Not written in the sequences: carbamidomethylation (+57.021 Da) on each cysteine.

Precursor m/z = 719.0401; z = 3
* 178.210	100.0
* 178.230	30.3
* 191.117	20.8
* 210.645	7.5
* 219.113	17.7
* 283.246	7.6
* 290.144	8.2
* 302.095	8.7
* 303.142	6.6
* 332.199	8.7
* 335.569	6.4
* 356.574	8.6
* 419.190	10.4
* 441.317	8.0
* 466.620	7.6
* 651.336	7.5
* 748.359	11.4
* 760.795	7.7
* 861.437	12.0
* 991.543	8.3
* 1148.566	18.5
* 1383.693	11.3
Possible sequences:
  AFIITINSFGTELSK(gg)EDR - 85%
  anything else - 15%
Chemical formula: C95H151N25O32
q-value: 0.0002
Observed mass: 2154.098 Da
Residues whose order the peaks leave open: A1-F2, I4-F9, G10-E12, S14-K15, D17-R18
Fragment ions: 290.144 y2; 419.190 y3; 748.359 y5; 861.437 y6; 1148.566 y9; 219.113 b2; 332.199 b3; 191.117 a2

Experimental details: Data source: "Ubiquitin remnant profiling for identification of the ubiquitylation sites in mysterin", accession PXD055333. Species: Homo sapiens. Recorded for this sample: strain: HEK293T; material: cells; genotype: mysterin RING finger and RZ finger mutant (H4014N/H4509A) overexpression; extract: K-ε-GG ubiquitin remnant peptide enrichment. Peptides were generated by digestion with trypsin. Mass spectrometer Orbitrap Fusion Lumos, fragmentation HCD.